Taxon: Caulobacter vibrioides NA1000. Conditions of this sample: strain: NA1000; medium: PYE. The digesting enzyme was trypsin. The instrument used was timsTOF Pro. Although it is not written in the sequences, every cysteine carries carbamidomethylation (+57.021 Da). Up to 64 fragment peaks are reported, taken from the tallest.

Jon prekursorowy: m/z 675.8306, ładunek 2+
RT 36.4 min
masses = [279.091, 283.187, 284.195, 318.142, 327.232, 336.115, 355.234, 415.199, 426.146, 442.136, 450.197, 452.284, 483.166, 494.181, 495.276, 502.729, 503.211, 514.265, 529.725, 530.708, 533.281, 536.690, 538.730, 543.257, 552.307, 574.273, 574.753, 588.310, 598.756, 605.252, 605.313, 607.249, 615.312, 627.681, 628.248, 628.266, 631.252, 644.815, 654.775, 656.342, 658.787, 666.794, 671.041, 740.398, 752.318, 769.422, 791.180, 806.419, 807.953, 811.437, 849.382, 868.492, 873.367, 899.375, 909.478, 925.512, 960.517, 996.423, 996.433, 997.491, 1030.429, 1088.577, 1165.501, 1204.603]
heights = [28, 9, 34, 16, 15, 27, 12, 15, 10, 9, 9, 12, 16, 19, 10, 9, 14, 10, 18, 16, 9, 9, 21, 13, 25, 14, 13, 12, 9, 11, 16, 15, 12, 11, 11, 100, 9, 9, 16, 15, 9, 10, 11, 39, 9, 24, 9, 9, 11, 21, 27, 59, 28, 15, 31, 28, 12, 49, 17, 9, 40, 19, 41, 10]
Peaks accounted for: {"y3+ +YDE": 426.146, "y4+ +G": 483.166, "y8+": 899.375, "y9+ +P": 996.433, "b3+ +LIG": 284.195, "b4+ +A": 355.234, "b5+ +P": 452.284, "b8+ +PGY": 769.422, "b9+ +V": 868.492, "b10+ +G": 925.512, "b11+ +Y": 1088.577, "internal PGY": 318.142, "internal PPGY": 415.199, "internal PPGYV": 514.265}
Best match: LIGAPPGYVGYDE
Confidence in the match: 99%
PTMs: none
Theoretical neutral mass: 1349.6503 Da
Mass error: -2.7 ppm
Explained intensity: 24%
Bonds covered: 7 of 12
From protein: Chaperone protein ClpB (clpB, Q9A9T4)
Location: 644-656
Precursor neutral mass: 1349.647 Da
Peptide ends: one end was not made by the enzyme